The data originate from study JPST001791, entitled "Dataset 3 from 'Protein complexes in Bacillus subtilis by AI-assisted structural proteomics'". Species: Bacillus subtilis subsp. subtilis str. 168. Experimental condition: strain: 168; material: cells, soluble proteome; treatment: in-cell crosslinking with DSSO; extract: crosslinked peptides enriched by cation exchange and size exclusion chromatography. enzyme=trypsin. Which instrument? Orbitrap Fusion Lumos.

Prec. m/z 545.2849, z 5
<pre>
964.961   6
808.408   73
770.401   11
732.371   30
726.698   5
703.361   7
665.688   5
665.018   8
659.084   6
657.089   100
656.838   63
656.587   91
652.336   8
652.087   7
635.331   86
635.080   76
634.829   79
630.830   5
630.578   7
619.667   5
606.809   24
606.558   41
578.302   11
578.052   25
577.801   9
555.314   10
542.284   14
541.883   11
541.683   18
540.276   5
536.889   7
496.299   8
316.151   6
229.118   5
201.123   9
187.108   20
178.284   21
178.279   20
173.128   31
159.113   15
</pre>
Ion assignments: 159.113 a2, 187.108 b2, 316.151 internal-SID, 496.299 y4, 541.683 p-H2O 5+, 541.883 p-NH3 5+, 555.314 y9 2+, 665.018 y16 3+, 703.361 y17 3+, 732.371 y18 3+, 808.408 y20 3+
Peptide candidates:
1. VSIDISDHFNKLEDGKEWLHIAR - 0.90
Modified residues: none; Formula: C122H188N34O37; Backbone bonds with an ion: 7 of 22; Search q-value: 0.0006; From protein: 2-oxoglutarate dehydrogenase E1 component (odhA, P23129); Residues: 832-854; Protein's organism: Bacillus subtilis; Neutral mass: 2721.388 Da